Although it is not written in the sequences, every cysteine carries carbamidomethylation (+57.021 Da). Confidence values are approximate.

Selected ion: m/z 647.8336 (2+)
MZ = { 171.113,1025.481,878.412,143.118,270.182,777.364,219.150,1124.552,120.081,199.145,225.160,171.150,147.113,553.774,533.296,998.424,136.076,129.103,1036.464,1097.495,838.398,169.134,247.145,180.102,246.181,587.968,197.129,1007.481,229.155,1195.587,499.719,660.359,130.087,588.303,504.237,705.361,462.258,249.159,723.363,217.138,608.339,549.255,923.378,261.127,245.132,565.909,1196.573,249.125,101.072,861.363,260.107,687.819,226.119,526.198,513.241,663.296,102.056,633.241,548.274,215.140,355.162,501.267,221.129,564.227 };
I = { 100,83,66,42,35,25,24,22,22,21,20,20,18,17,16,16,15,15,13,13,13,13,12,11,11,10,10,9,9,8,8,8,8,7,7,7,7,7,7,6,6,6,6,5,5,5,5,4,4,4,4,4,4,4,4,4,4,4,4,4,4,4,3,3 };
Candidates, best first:
  VAVFTEN(deam)ASEVK, very strong, 99%
Chemical formula: C57H91N13O21
Mass error: +5.7 ppm
Intensity explained: 63%
Backbone bonds with an ion: 9 of 11
Species: Homo sapiens
Precursor neutral mass: 1293.653 Da
Order taken from the database: E6-N7, S9-E10
Peak annotations: 102.056 -> E immonium; 120.081 -> F immonium; 129.103 -> y1-H2O; 130.087 -> y1-NH3; 143.118 -> a2; 147.113 -> y1; 171.113 -> b2; 219.150 -> internal VF-CO; 221.129 -> internal FT-CO; 229.155 -> y2-NH3; 246.181 -> y2; 247.145 -> internal VF; 249.125 -> internal FT; 270.182 -> b3; 462.258 -> y4; 504.237 -> y9-H2O++; 513.241 -> y9++; 533.296 -> y5; 553.774 -> y10-H2O++; 777.364 -> y7; 878.412 -> y8; 1025.481 -> y9; 1124.552 -> y10; 1195.587 -> y11

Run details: organism=Homo sapiens. The sample: material: colorectal tissue, microdissected cells (FFPE); clinical group: adenoma. The protease used was trypsin. The data were collected using HCD fragmentation.